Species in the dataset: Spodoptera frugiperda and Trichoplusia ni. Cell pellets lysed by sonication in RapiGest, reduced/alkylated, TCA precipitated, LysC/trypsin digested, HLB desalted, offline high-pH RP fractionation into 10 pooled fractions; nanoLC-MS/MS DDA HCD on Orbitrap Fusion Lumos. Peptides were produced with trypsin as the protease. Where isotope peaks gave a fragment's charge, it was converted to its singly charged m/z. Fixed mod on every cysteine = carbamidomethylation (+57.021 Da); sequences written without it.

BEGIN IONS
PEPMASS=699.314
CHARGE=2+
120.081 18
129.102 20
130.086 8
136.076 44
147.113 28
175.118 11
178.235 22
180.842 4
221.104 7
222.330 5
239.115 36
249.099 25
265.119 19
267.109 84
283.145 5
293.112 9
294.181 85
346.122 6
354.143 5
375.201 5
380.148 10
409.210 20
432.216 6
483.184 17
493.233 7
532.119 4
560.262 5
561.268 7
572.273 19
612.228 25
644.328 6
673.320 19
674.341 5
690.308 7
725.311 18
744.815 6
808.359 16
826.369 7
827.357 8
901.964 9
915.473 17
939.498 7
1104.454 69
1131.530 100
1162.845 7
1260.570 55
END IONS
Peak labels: y1 = 147.113, y2 = 294.181, y3 = 409.210, y4 = 572.273, y5 = 673.320, y9 = 1131.530, y10 = 1260.570, b2 = 267.109, b3 = 354.143, b4 = 483.184, b5 = 612.228, b6 = 725.311, b7 = 826.369, b9 = 1104.454, y1-H2O = 129.102, y1-NH3 = 130.086, b2-H2O = 249.099, b7-H2O = 808.359, a2 = 239.115, parent-H2O++ = 690.308, TY internal = 265.119, TYD internal = 380.148, LTYD internal = 493.233, immonium F = 120.081, immonium Y = 136.076
Best candidate: HESEELTYDFK
Match confidence: 0.99
Other possibilities: nothing close
Modifications: none | Chemical formula: C62H88N14O23 | Calculated mass: 1396.6147 Da | Observed mass: 1396.613 Da | Residues whose order the peaks leave open: none